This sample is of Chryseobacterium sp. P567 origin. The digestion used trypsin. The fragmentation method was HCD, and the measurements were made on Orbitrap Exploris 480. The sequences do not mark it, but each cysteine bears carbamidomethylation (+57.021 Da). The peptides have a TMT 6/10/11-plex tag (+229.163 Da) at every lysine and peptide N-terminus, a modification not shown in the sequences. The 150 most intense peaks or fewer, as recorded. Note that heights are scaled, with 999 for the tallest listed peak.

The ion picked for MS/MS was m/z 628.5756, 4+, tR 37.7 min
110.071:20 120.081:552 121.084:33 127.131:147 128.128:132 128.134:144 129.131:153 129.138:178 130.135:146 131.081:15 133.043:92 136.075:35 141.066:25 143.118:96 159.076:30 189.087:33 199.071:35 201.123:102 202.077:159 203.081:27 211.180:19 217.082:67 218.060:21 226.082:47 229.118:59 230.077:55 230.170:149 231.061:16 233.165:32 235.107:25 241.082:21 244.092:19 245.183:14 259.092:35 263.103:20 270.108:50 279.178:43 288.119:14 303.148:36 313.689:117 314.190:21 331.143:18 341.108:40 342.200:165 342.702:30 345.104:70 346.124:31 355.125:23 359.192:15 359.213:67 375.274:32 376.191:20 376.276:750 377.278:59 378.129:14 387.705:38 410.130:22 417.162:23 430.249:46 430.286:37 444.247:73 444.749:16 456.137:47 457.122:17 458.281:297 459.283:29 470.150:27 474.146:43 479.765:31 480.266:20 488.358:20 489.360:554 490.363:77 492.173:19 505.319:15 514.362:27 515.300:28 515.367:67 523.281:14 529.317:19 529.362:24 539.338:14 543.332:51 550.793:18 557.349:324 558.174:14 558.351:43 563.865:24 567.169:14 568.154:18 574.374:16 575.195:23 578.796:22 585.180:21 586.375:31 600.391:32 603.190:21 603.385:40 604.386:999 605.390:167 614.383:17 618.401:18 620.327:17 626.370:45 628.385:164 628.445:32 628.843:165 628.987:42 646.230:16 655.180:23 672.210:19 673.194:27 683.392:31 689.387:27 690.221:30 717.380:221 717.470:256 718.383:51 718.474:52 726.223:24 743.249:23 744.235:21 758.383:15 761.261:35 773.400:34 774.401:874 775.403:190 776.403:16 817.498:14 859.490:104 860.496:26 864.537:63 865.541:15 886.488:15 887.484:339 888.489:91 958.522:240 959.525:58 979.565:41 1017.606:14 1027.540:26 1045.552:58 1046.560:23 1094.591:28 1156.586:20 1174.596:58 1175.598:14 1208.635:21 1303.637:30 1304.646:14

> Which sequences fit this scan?
EVVCGIASEENDDFIDIK
Assignment confidence: 99%
Other contenders: none in contention

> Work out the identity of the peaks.
mz,ion
604.39,y3
774.40,b5
376.28,y1
489.36,y2
120.08,immonium F
887.48,b6
557.35,b3
458.28,b2
717.47,y4
958.52,b7
717.38,b4
775.40,b5 isotope
129.14,reporter
605.39,y3 isotope
342.20,IDI internal
129.13,reporter
230.17,tag ion
127.13,reporter
130.14,reporter
128.13,reporter
128.13,reporter
859.49,a6
201.12,ID-CO internal
133.04,immonium C(cam)
888.49,b6 isotope
490.36,y2 isotope
345.10,NDD internal
217.08,SE internal
359.21,b1
864.54,y5
229.12,ID internal
377.28,y1 isotope
1174.60,b9
959.53,b7 isotope
1045.55,b8
230.08,ND internal
718.47,y4 isotope
718.38,b4 isotope
270.11,ASE-H2O internal
226.08,EN-H2O internal
558.35,b3 isotope
474.15,ENDD internal
979.57,y6
430.29,a2
199.07,SE-H2O internal
259.09,EE internal
189.09,SE-CO internal
121.08,immonium F isotope
586.38,y3-H2O
346.12,SEE internal
1303.64,b10
159.08,AS internal
459.28,b2 isotope
1094.59,y7
689.39,a4
860.50,a6 isotope
1027.54,b8-H2O
235.11,DF-CO internal
141.07,AS-H2O internal
1046.56,b8 isotope
417.16,ASEE internal
241.08,EE-H2O internal
218.06,CG internal
1208.64,y8
263.10,DF internal
1156.59,b9-H2O
244.09,EN internal
492.17,NDDF internal
331.14,CGI internal
231.06,DD internal
776.40,b5 2nd isotope
865.54,y5 isotope
131.08,AS-CO internal
1175.60,b9 isotope
288.12,ASE internal
1304.65,b10 isotope
539.34,b3-H2O
378.13,DDF internal
245.18,y2^2